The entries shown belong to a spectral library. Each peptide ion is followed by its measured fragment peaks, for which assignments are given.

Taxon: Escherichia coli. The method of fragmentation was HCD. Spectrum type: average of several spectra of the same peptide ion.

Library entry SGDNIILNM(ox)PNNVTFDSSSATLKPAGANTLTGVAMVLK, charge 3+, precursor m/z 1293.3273
357.1051 / 5% [b4-NH3]
359.2646 / 6% [y3]
374.1305 / 27% [b4]
375.1729 / 7% [int. LNM(ox)]
442.1926 / 18%
452.1782 / 7%
459.2197 / 33% [a5]
469.2024 / 11% [b5-H2O]
470.1885 / 52% [b5-NH3]
487.2146 / 77% [b5]
490.3067 / 7% [y4]
555.2784 / 22%
561.3444 / 13% [y5]
565.2623 / 7%
572.3108 / 13% [a6]
582.2871 / 12% [b6-H2O]
583.2734 / 34% [b6-NH3]
600.2995 / 46% [b6]
668.3598 / 7%
696.3614 / 12% [b7-NH3]
713.3839 / 19% [b7]
714.3760 / 7% [b7+i]
717.4323 / 7% [y7]
785.9527 / 12% [y16^2]
788.3555 / 9%
793.3754 / 7%
810.3994 / 17% [b8-NH3]
818.4813 / 8% [y8]
910.4588 / 11% [b9-CH4SO]
939.4308 / 6%
940.4200 / 9%
957.4394 / 17% [b9-NH3]
974.4616 / 33% [b9]
1059.0776 / 8% [y22^2]
1116.5825 / 9% [y23^2]
1190.1248 / 7% [y24^2]
1240.6599 / 30% [y25^2]
1266.6421 / 9%
1271.9921 / 7% [precursor-CH4SO^3]
1274.7032 / 9% [y13]
1275.6458 / 11%
1276.6273 / 10%
1284.6217 / 33%
1287.9750 / 8%
1288.6244 / 5%
1290.1765 / 7% [y26^2]
1347.2054 / 8% [y27^2]
1442.8042 / 85% [y15]
1444.2340 / 12% [y29-NH3^2]
1444.7712 / 35%
1452.7501 / 100% [y29^2]
1494.2664 / 9% [y30-CH4SO^2]
1526.2672 / 19% [y30^2]
1551.2855 / 12% [y31-CH4SO^2]
1570.9045 / 12% [y16]
1575.2830 / 7%
1583.2875 / 28% [y31^2]
1607.8214 / 12% [y32-CH4SO^2]
1631.8115 / 9%
1639.8247 / 25% [y32^2]
1664.8597 / 8%
1696.3608 / 9% [y33^2]
Reliability: very strong

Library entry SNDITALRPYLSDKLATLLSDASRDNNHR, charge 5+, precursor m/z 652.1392
249.1598 / 9%
268.1655 / 9%
300.0823 / 16% [b3-NH3]
317.1092 / 50% [b3]
367.1613 / 15%
385.1717 / 35%
442.2781 / 8% [int. TALR]
485.2344 / 28% [y8^2]
540.2638 / 9% [y4]
586.2632 / 27% [y10^2]
604.3225 / 9% [y16^3]
620.8565 / 11%
629.8617 / 13%
637.3232 / 17%
642.8046 / 35% [y11^2]
664.8629 / 17%
665.3772 / 11%
666.3425 / 15%
682.3644 / 12%
682.6145 / 16%
692.8407 / 7%
699.3478 / 25% [y12^2]
703.1237 / 8%
703.3757 / 17%
703.6205 / 12%
707.6259 / 56%
707.8765 / 80%
708.1270 / 58%
728.8966 / 9%
735.8964 / 17%
736.1477 / 22%
736.3976 / 18%
744.8671 / 16%
749.8712 / 58% [y13^2]
760.4011 / 9%
760.6495 / 7%
764.6558 / 30%
764.9047 / 46%
765.1531 / 35%
776.3828 / 7% [y14-H2O^2]
776.8803 / 8% [y14-NH3^2]
779.9099 / 19%
785.3903 / 100% [y14^2]
793.4019 / 7%
796.0672 / 7%
796.4092 / 11%
802.4347 / 18%
810.3888 / 13%
836.4487 / 15%
841.9327 / 54% [y15^2]
892.4523 / 7%
892.9916 / 10%
899.4959 / 17%
902.5118 / 8%
909.4808 / 9% [y24^3]
943.1720 / 20% [y25^3]
959.5177 / 12%
963.5051 / 8%
1000.5400 / 7%
1017.5368 / 19%
1034.5626 / 8%
1035.5654 / 21%
1058.5890 / 16%
1245.6492 / 7%
Reliability: very strong

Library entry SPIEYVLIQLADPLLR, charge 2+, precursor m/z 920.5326
110.0716 / 8%
120.0811 / 12%
129.1024 / 10%
147.1133 / 10%
157.0976 / 13% [a2]
159.0924 / 12%
169.0974 / 9%
171.1127 / 8%
175.1193 / 42% [y1]
183.1495 / 20%
185.0924 / 15% [b2]
185.1653 / 8%
199.1808 / 16%
201.1244 / 10%
214.1193 / 17%
258.1458 / 9%
271.1774 / 9% [y2-NH3]
272.1249 / 9%
280.1660 / 9% [b3-H2O]
298.1775 / 14% [b3]
340.1891 / 13% [int. PIE]
398.1945 / 27%
427.2206 / 21% [b4]
441.2030 / 8%
481.3151 / 10% [y4-NH3]
498.3409 / 100% [y4]
503.2516 / 10% [int. PIEY]
562.2740 / 8%
570.2482 / 8%
590.2775 / 15% [b5]
689.3571 / 9% [b6]
754.3467 / 9%
785.9031 / 8%
801.8641 / 10%
813.3851 / 8%
823.8838 / 14%
824.3691 / 21%
825.8782 / 11%
832.8958 / 10%
836.3904 / 13%
842.3918 / 9%
845.3952 / 12%
845.8882 / 20%
848.3950 / 10%
851.4000 / 25%
860.4029 / 45%
866.4006 / 20%
866.9222 / 16%
873.4187 / 15%
875.4073 / 44%
879.9193 / 8%
882.4200 / 29%
883.4070 / 8%
887.9337 / 11%
888.4202 / 25%
889.4374 / 8%
897.4164 / 30%
925.5493 / 10% [y8]
982.5178 / 10%
1038.6299 / 16% [y9]
1151.7261 / 20% [y10]
1250.7993 / 10% [y11]
1413.8420 / 11% [y12]
1542.9182 / 9% [y13]
Reliability: very strong